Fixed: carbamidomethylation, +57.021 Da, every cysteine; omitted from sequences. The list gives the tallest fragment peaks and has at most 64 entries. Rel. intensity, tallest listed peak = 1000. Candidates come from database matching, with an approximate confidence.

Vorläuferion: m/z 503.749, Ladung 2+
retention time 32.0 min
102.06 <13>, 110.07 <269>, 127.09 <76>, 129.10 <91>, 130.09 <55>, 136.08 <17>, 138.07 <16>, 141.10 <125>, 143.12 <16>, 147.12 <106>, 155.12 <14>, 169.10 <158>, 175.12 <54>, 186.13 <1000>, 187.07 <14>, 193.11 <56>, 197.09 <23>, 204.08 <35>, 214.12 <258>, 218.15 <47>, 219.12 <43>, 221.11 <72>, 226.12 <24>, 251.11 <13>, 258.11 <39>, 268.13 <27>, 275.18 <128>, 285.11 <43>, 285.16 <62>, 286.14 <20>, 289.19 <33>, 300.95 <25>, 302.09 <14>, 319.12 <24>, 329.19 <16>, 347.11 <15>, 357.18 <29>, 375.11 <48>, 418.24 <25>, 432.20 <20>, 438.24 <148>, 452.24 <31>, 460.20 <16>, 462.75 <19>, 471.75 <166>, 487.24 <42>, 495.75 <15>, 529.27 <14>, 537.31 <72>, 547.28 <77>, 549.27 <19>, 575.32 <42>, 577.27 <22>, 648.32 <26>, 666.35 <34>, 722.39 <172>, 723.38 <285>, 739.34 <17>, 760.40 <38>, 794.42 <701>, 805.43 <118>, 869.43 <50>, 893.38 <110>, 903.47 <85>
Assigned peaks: 175.12 y1, 575.32 y5, 722.39 y6, 869.43 y7, 285.11 b2, 805.43 y7-CH4SO, 221.11 b2-CH4SO, 471.75 p-CH4SO^2+, 102.06 E immonium, 110.07 H immonium
Top candidate: HM(+15.99)FGITER
Match confidence: high, 90%
Calculated monoisotopic mass: 1005.4702 Da
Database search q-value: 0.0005
Protein's organism: Brochothrix thermosphacta
Measured neutral mass: 1005.483 Da
Residues whose order the peaks leave open: G4-E7

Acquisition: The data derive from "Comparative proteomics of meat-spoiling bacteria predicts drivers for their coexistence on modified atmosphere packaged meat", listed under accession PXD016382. Digestion: trypsin. Measured on Q Exactive HF-X (HCD).